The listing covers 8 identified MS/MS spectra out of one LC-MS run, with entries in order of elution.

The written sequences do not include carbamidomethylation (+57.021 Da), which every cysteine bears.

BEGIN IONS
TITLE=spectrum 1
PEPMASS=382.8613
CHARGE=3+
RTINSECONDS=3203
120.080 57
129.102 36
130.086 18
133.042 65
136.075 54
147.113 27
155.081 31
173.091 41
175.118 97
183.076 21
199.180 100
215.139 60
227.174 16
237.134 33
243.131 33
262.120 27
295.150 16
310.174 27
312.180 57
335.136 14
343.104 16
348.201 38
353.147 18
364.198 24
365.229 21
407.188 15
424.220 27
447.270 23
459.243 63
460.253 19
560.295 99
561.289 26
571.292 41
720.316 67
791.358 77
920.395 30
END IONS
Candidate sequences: {"ILEATTDNNR": 0.90}
Modified residues: none
Order taken from the database: T5-N9
Matched peaks: 175.118 is y1, 720.316 is y6, 791.358 is y7, 920.395 is y8, 227.174 is b2, 199.180 is a2

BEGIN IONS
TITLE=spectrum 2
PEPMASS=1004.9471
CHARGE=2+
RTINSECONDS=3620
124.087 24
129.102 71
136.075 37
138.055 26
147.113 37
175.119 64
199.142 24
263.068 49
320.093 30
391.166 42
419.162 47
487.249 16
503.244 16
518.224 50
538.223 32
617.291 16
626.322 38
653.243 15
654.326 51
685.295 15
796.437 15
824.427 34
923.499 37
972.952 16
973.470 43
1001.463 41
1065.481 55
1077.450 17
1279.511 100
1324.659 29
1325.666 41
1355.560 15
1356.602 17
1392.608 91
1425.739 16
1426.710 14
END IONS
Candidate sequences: {"VVM[Oxidation]DGVISDDECQELQR": 0.90}
Modified residues: oxidation on M3
Order taken from the database: M3-G5, S8-D9, D10-Q16
Matched peaks: 175.119 is y1, 1077.450 is y8, 1279.511 is y10, 199.142 is b2, 518.224 is b5, 617.291 is b6

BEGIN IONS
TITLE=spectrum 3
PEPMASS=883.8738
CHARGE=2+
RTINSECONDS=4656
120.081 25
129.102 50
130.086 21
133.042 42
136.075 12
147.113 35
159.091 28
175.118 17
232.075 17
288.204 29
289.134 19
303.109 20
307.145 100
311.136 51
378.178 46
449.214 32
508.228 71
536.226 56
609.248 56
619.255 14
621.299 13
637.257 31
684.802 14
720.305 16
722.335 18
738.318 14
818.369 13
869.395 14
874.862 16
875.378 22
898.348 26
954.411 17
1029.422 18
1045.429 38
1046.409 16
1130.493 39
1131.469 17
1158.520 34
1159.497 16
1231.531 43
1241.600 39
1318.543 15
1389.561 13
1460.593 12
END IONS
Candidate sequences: {"[Gln->pyro-Glu]-QTWHTTCFICAACK": 0.99}
Modified residues: cyclisation to pyroglutamate on the N-terminus
Order taken from the database: Q1-W3
Matched peaks: 147.113 is y1, 307.145 is y2, 378.178 is y3, 449.214 is y4, 609.248 is y5, 722.335 is y6, 869.395 is y7, 1029.422 is y8, 1130.493 is y9, 1231.531 is y10, 684.802 is y11++, 536.226 is b4, 738.318 is b6, 898.348 is b7, 1045.429 is b8, 1158.520 is b9, 1318.543 is b10, 1389.561 is b11, 1460.593 is b12, 129.102 is y1-H2O, 130.086 is y1-NH3, 289.134 is y2-H2O, 619.255 is b5-H2O, 720.305 is b6-H2O, 508.228 is a4, 874.862 is p-H2O++, 875.378 is p-NH3++, 232.075 is internal-CA, 303.109 is internal-CAA, 120.081 is F immonium, 133.042 is C(cam) immonium, 159.091 is W immonium

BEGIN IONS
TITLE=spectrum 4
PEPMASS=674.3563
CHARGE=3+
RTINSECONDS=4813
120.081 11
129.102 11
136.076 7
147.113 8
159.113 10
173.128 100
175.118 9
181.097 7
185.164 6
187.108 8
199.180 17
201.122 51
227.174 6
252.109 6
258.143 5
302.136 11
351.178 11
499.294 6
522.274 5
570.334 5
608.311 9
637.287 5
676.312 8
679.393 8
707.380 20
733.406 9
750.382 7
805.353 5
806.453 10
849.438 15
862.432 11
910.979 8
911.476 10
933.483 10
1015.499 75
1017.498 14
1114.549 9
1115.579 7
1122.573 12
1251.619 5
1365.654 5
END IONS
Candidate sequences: {"TVVSGLVNHVPLEQMQNR": 0.90}
Modified residues: none
Order taken from the database: T1-V2, V3-V7, P11-L12, Q14-N17
Matched peaks: 175.118 is y1, 676.312 is y5, 805.353 is y6, 1015.499 is y8, 1114.549 is y9, 1251.619 is y10, 1365.654 is y11, 910.979 is y16++, 201.122 is b2, 173.128 is a2, 252.109 is internal-NH, 258.143 is internal-SGL, 351.178 is internal-VNH, 911.476 is y16++ M+1

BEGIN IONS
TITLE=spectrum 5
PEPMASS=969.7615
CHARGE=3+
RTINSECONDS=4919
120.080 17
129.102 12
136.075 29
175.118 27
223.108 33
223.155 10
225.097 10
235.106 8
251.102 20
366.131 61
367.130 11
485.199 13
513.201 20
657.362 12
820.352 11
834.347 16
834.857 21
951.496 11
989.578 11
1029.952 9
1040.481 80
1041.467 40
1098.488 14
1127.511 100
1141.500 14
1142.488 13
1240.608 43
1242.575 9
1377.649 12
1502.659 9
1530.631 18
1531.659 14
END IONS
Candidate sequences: {"SYDFISHCATQGYHISPSSSSLFCR": 0.90}
Modified residues: only the fixed ones
Order taken from the database: S1-Y2, S6-Y13, P17-C24
Matched peaks: 175.118 is y1, 1040.481 is y9, 1127.511 is y10, 1240.608 is y11, 1377.649 is y12, 1141.500 is y20++, 251.102 is b2, 366.131 is b3, 513.201 is b4, 1530.631 is b13, 834.347 is b14++, 223.108 is a2, 485.199 is a4, 225.097 is internal-SH, 120.080 is F immonium, 136.075 is Y immonium

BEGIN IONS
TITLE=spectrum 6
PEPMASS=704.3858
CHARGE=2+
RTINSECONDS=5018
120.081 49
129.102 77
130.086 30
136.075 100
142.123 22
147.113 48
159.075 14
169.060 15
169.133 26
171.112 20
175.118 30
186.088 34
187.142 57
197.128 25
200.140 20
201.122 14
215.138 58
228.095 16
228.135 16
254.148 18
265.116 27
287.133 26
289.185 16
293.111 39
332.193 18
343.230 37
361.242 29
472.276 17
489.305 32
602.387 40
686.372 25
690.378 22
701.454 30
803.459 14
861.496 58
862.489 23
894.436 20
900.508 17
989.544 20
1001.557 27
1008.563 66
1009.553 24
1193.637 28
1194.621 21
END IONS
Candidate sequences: {"LTGQFCVIQTLK": 0.99}
Modified residues: only the fixed ones
Order taken from the database: L1-T2, G3-Q4, T10-L11
Matched peaks: 147.113 is y1, 361.242 is y3, 489.305 is y4, 602.387 is y5, 701.454 is y6, 861.496 is y7, 1008.563 is y8, 1193.637 is y10, 215.138 is b2, 129.102 is y1-H2O, 130.086 is y1-NH3, 343.230 is y3-H2O, 472.276 is y4-NH3, 197.128 is b2-H2O, 254.148 is b3-H2O, 187.142 is a2, 159.075 is internal-TG, 186.088 is internal-GQ, 287.133 is internal-TGQ, 120.081 is F immonium

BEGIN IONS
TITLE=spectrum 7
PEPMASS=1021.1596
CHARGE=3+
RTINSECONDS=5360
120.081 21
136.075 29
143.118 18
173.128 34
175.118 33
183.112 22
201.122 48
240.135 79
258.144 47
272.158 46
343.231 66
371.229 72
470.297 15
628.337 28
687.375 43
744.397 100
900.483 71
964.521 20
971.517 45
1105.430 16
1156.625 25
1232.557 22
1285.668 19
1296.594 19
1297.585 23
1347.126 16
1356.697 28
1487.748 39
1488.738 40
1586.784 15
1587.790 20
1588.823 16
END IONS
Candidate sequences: {"VTGLVEGNEYEFHVMAENAAGVGPASGISR": 0.90}
Modified residues: none
Order taken from the database: V1-T2, E6-H13, N18-A19, G21-V22, P24-S29
Matched peaks: 175.118 is y1, 687.375 is y7, 744.397 is y8, 900.483 is y10, 971.517 is y11, 1156.625 is y13, 1285.668 is y14, 1356.697 is y15, 1487.748 is y16, 1586.784 is y17, 1296.594 is y25++, 201.122 is b2, 258.144 is b3, 371.229 is b4, 470.297 is b5, 183.112 is b2-H2O, 240.135 is b3-H2O, 173.128 is a2, 343.231 is a4, 272.158 is internal-TGL, 120.081 is F immonium, 136.075 is Y immonium, 1587.790 is y17 M+1

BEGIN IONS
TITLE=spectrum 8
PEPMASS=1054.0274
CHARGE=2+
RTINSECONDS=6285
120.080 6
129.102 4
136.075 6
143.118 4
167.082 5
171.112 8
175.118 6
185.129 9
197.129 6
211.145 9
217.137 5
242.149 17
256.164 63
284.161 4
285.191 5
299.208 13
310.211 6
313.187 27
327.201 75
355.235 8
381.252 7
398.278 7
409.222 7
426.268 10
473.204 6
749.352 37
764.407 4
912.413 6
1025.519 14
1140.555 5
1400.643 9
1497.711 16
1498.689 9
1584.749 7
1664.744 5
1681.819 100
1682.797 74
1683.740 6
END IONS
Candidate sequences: {"AAIAVPSPPYDITCLESFR": 0.99}
Modified residues: only the fixed ones
Order taken from the database: A1-I3, P9-Y10, T13-E16, S17-F18
Matched peaks: 175.118 is y1, 409.222 is y3, 912.413 is y7, 1025.519 is y8, 1140.555 is y9, 1400.643 is y11, 1497.711 is y12, 749.352 is y12++, 1584.749 is y13, 1681.819 is y14, 256.164 is b3, 327.201 is b4, 426.268 is b5, 1664.744 is y14-NH3, 299.208 is a4, 143.118 is internal-AV-CO, 171.112 is internal-AV, 185.129 is internal-AI, 197.129 is internal-VP, 284.161 is internal-VPS, 355.235 is internal-AIAV, 473.204 is internal-PPYD, 120.080 is F immonium, 136.075 is Y immonium

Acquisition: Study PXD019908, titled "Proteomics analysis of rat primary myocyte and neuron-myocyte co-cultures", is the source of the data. Source organism: Rattus norvegicus. The proteins had been digested by trypsin. The mass spectrometer used for acquisition was Q Exactive.